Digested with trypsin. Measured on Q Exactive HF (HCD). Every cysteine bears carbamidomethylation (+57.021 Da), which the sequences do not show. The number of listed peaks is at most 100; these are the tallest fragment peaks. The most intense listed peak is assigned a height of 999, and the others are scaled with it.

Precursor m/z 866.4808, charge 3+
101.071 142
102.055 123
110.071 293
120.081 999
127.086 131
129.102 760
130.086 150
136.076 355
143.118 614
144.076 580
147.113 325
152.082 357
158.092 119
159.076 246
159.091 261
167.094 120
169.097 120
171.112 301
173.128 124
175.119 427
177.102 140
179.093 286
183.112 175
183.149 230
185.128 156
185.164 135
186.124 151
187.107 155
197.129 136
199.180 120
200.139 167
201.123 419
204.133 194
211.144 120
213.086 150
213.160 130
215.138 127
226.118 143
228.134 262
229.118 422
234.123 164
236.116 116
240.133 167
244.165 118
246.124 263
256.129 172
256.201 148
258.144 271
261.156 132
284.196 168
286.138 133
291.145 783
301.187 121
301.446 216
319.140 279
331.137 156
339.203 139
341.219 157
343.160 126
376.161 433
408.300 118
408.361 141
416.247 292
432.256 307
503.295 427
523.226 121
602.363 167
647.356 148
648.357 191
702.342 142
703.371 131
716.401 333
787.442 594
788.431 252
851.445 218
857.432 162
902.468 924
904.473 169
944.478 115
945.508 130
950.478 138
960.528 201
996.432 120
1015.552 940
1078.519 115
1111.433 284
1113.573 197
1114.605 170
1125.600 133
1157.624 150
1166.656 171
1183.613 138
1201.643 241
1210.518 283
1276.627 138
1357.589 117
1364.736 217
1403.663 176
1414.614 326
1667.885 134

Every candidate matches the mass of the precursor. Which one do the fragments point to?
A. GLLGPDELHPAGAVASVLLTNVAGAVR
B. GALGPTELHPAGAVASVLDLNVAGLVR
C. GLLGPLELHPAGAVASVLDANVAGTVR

Choice C, GLLGPLELHPAGAVASVLDANVAGTVR. Matched b and y ions by option: 6 for A, 1 for B and 15 for C.

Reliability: confident, 99%
Explained peaks: {"1015.552": "y10", "902.468": "y9", "143.118": "a2", "787.442": "y8", "503.295": "y5", "175.119": "y1", "716.401": "y7", "432.256": "y4", "171.112": "b2", "110.071": "Imm-H", "258.144": "internal-VAS", "228.134": "internal-GAV", "1201.643": "y12", "1114.605": "y11", "284.196": "b3", "602.363": "y6", "240.133": "internal-VAS-H2O", "341.219": "b4", "1157.624": "y24++", "256.201": "a3", "226.118": "internal-PAG", "1667.885": "y18", "102.055": "Imm-E", "158.092": "y1-NH3"}